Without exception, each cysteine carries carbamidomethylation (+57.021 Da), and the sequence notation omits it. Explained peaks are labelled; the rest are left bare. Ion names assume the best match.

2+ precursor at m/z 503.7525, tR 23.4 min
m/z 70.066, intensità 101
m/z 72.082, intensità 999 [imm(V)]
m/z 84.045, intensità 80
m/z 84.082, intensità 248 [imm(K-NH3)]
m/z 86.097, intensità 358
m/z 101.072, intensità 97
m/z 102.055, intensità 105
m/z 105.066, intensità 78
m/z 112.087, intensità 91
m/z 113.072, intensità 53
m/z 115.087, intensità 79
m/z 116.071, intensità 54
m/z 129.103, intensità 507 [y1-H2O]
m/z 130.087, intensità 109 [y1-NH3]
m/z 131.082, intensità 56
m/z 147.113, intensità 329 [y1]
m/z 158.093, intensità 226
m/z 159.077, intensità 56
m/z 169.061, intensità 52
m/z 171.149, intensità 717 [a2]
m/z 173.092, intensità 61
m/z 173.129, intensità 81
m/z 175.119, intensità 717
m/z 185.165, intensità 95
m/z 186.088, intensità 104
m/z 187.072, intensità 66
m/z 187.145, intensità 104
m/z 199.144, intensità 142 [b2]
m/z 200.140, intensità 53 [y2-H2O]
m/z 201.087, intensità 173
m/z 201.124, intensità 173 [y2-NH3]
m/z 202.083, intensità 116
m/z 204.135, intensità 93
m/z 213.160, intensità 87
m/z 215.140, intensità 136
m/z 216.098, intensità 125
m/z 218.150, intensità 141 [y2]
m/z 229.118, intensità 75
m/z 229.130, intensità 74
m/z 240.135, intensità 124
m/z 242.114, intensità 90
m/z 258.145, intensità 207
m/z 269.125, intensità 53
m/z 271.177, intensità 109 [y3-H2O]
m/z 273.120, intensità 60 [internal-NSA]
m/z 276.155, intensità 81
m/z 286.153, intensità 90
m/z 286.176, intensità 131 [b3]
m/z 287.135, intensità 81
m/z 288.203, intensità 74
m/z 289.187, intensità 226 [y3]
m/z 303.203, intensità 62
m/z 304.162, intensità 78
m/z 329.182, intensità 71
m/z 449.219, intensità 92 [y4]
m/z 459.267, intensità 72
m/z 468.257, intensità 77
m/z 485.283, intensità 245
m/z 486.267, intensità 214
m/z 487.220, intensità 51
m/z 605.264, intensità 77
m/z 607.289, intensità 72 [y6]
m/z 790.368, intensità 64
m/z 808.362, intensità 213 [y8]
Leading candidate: VVSNSACAAK
Conf.: very high, 99%
Alternatives: n/a
Molecular formula: C40H71N13O15S
Monoisotopic mass: 1005.4913 Da
Intensity explained: 44%
Bonds covered: 7 of 9
Specificity: one end was not made by the enzyme

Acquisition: The sample: organism: Montipora capitata; material: coral tissue and skeletal matrix. Digestion was done with trypsin. Instrument: Q Exactive, HCD.